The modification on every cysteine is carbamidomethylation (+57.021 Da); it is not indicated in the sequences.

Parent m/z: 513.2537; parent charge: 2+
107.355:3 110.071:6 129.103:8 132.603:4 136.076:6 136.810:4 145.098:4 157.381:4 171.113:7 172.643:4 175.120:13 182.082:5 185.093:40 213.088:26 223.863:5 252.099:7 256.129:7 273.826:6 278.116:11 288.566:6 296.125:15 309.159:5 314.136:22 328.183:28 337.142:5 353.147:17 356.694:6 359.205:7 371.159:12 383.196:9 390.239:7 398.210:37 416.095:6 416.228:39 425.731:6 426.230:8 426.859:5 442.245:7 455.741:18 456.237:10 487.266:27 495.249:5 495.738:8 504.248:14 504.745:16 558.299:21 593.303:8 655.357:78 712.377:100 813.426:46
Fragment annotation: 175.120: y1; 185.093: a2; 213.088: b2; 256.129: internal-PTG; 296.125: b3-H2O; 314.136: b3; 328.183: y7++; 353.147: b4-H2O; 356.694: y8++; 359.205: y3; 371.159: b4; 416.228: y4; 455.741: y10++; 487.266: y5; 504.248: prec-H2O++; 504.745: prec-NH3++; 558.299: y6; 655.357: y7; 712.377: y8; 813.426: y9
Suggested sequence: DPTGPAAGPSR
Est. probability: 99%
Backbone bonds with an ion: 9 of 10
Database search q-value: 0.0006
Taxon: Homo sapiens

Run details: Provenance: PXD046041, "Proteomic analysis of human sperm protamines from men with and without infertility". The biological source of the sample is Homo sapiens. Sample details: material: sperm; extract: acid-extracted protamines, gel bands of protamine 1 and 2. Enzyme: trypsin. MS/MS acquired on Orbitrap Fusion Lumos.